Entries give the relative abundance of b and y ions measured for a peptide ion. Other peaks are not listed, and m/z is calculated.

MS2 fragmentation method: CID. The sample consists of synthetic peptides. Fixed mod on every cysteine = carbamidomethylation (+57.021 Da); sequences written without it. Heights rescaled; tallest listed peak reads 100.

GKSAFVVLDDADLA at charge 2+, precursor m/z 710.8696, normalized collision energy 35
203.139	2	y2
273.156	1	b3
318.166	4	y3
344.193	5	b4
345.203	1	b7++
389.203	1	y4
459.258	1	b9++
491.261	15	b5
504.230	10	y5
552.290	4	b11++
590.330	80	b6
609.804	43	b12++
619.257	21	y6
666.346	70	b13++
682.359	2	y13++
689.398	100	b7
732.341	61	y7
802.482	59	b8
831.409	62	y8
917.509	21	b9
930.478	15	y9
1032.536	7	b10
1077.546	6	y10
1103.573	13	b11
1148.583	1	y11
1218.600	36	b12
1235.615	6	y12
1331.684	1	b13

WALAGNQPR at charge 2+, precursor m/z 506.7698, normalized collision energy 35
175.119	4	y1
258.124	50	b2
272.172	22	y2
286.151	1	y5++
321.670	1	y6++
371.208	34	b3
378.212	18	y7++
400.230	7	y3
413.730	3	y8++
442.245	29	b4
499.266	31	b5
514.273	6	y4
571.295	76	y5
613.309	3	b6
642.332	80	y6
741.368	8	b7
755.416	100	y7
826.453	10	y8
838.421	2	b8

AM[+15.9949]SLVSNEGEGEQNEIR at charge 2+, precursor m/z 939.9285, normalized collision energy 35
288.203	7	y2
306.112	3	b3
417.246	6	y3
419.196	5	b4
487.731	1	y8++
516.241	1	y9++
518.264	11	b5
531.289	16	y4
605.296	5	b6
659.347	26	y5
681.300	1	y12++
719.339	5	b7
730.834	2	y13++
787.376	3	y14++
788.390	8	y6
830.892	18	y15++
845.411	60	y7
848.382	15	b8
904.410	2	y16++
905.403	3	b9
974.454	10	y8
1031.475	63	y9
1034.446	12	b10
1091.467	2	b11
1160.518	26	y10
1220.510	9	b12
1274.561	28	y11
1348.568	8	b13
1361.593	100	y12
1460.661	24	y13
1462.611	5	b14
1573.745	4	y14
1591.654	5	b15
1660.777	6	y15
1704.738	9	b16

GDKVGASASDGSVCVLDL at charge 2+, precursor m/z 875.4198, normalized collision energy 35
247.129	1	y2
301.151	1	b3
360.213	6	y3
387.193	1	b9++
400.219	9	b4
457.241	2	b5
459.281	3	y4
473.217	1	b11++
516.733	1	b12++
528.278	13	b6
566.267	1	b13++
615.310	8	b7
619.312	14	y5
646.283	2	b14++
686.347	21	b8
695.817	10	b15++
718.380	5	y6
752.359	28	b16++
773.379	11	b9
789.396	5	y16++
805.412	1	y7
809.872	100	b17++
846.909	8	y17++
862.434	7	y8
888.406	13	b10
945.427	4	b11
977.461	7	y9
1032.459	9	b12
1064.493	12	y10
1131.528	34	b13
1135.530	5	y11
1222.562	10	y12
1291.558	11	b14
1293.599	3	y13
1350.621	10	y14
1390.627	26	b15
1449.689	4	y15
1503.711	3	b16
1577.784	1	y16
1618.738	1	b17

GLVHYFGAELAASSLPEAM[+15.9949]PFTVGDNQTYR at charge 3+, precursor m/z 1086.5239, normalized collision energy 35
338.182	1	y2
341.169	1	y5++
387.700	1	b7++
407.240	1	b4
427.194	1	y7++
439.230	2	y3
476.728	1	y8++
527.252	1	y9++
544.282	1	b10++
567.289	2	y4
570.303	2	b5
579.801	6	b11++
615.319	11	b12++
649.312	23	y11++
658.835	3	b13++
681.331	11	y5
702.351	2	b14++
717.372	4	b6
722.830	7	y12++
758.893	6	b15++
774.393	2	b7
796.358	4	y6
807.420	2	b16++
822.870	1	y14++
845.430	2	b8
853.380	59	y7
871.396	100	y15++
871.941	100	b17++
907.460	9	b18++
927.938	9	y16++
952.448	31	y8
974.473	7	b9
1029.504	23	b20++
1050.489	15	y19++
1053.496	17	y9
1142.549	1	y21++
1158.594	9	b11
1200.564	3	y10
1207.071	1	y22++
1229.631	11	b12
1231.607	5	b24++
1242.589	1	y23++
1271.100	2	y24++
1289.120	1	b25++
1297.617	69	y11
1316.663	6	b13
1344.634	1	y25++
1346.142	2	b26++
1403.695	3	b14
1410.171	2	b27++
1444.653	14	y12
1494.695	1	y27++
1515.690	4	y13
1516.779	24	b15
1544.229	1	y28++
1613.832	1	b16
1644.732	1	y14
1741.785	45	y15
1742.875	41	b17
1813.912	3	b18
1854.869	1	y16
1941.901	1	y17
1960.947	5	b19

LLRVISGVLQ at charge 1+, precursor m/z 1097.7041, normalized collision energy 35
359.229	1	y3
383.277	9	b3
416.250	1	y4
482.345	6	b4
503.282	1	y5
595.429	12	b5
616.366	1	y6
682.461	7	b6
715.435	1	y7
739.482	10	b7
838.551	37	b8
871.536	11	y8
951.635	100	b9
984.620	5	y9

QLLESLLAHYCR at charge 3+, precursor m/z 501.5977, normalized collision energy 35
168.078	1	y2++
175.119	2	y1
242.150	9	b2
318.140	13	y4++
335.150	20	y2
353.658	15	y5++
355.234	5	b3
410.200	28	y6++
484.277	29	b4
498.213	4	y3
510.258	61	y8++
571.309	1	b5
574.779	100	y9++
631.322	65	y10++
635.272	9	y4
684.393	2	b6
687.864	2	y11++
706.309	6	y5
797.477	1	b7
819.393	2	y6
868.514	1	b8

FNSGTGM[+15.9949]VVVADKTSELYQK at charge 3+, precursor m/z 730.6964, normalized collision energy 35
262.119	45	b2
275.171	2	y2
276.163	10	y4++
349.151	12	b3
384.200	3	y6++
406.172	5	b4
438.235	10	y3
498.772	25	y8++
507.220	7	b5
551.319	20	y4
556.285	15	y9++
564.241	4	b6
591.804	21	y10++
641.338	24	y11++
680.361	8	y5
690.872	10	y12++
711.277	9	b7
712.348	82	b14++
767.393	4	y6
813.924	12	y14++
820.385	13	b16++
842.435	100	y15++
868.441	17	y7
876.927	3	b17++
892.959	90	y16++
909.413	5	b9
921.469	85	y17++
958.459	13	b18++
996.536	2	y8
1008.482	1	b10
1022.488	48	b19++
1079.519	1	b11
1111.563	4	y9
1182.600	3	y10
1194.546	2	b12
1281.668	4	y11
1322.641	1	b13
1380.737	1	y12

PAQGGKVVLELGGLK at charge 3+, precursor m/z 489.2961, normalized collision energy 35
147.113	2	y1
159.113	1	y3++
169.097	14	b2
244.166	1	y5++
260.197	1	y2
270.150	2	b6++
297.156	19	b3
317.218	4	y3
319.685	11	b7++
354.177	3	b4
365.229	6	y7++
369.219	12	b8++
374.240	19	y4
411.199	3	b5
414.763	6	y8++
425.761	11	b9++
464.297	4	y9++
539.294	21	b6
546.824	10	b11++
556.856	3	y11++
575.335	2	b12++
585.366	52	y12++
603.846	3	b13++
616.366	51	y6
638.362	10	b7
649.396	100	y13++
660.388	6	b14++
684.914	54	y14++
729.451	52	y7
737.430	7	b8
828.519	23	y8
850.515	2	b9
927.587	4	y9
979.557	1	b10
1092.641	1	b11
1112.704	1	y11
1169.725	1	y12
1206.684	1	b13